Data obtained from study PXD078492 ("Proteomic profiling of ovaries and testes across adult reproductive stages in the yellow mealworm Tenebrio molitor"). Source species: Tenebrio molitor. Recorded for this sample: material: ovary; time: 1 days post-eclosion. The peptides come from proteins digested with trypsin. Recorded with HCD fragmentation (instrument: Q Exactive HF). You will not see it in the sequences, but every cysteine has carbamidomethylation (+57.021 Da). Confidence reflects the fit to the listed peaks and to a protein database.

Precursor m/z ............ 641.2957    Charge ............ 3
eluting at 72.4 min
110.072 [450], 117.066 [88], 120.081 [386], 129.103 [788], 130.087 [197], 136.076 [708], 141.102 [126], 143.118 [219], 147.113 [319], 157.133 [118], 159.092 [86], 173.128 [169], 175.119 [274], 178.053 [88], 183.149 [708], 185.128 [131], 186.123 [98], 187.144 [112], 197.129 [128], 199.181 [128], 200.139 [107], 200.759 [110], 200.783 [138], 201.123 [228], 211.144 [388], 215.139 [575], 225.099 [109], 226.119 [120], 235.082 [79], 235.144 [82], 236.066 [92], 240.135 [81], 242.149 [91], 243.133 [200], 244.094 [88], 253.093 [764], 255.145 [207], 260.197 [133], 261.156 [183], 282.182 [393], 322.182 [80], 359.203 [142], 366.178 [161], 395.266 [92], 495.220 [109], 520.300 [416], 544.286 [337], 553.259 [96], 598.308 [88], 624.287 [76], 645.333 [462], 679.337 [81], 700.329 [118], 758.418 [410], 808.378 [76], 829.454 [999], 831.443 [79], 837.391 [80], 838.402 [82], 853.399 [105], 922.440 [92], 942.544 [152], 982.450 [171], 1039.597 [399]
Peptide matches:
#1 DHIEIAENYHFYENK - confident
Theoretical neutral mass: 1920.8642 Da; Matched intensity: 35%; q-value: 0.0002; Order not fixed by the main ion series: D1-H2, I5-A6, Y12-E13
Peak labels: Imm-H at 110.072, Imm-F at 120.081, y(1)-H2O at 129.103, y(1)-NH3 at 130.087, Imm-Y at 136.076, y(1) at 147.113, a(2) at 225.099, b(2)-H2O at 235.082, b(2) at 253.093, y(2) at 261.156, b(3) at 366.178, b(4) at 495.220, y(4) at 553.259, b(6) at 679.337, y(5) at 700.329, b(7) at 808.378, y(6) at 837.391, b(8) at 922.440, y(7)-H2O at 982.450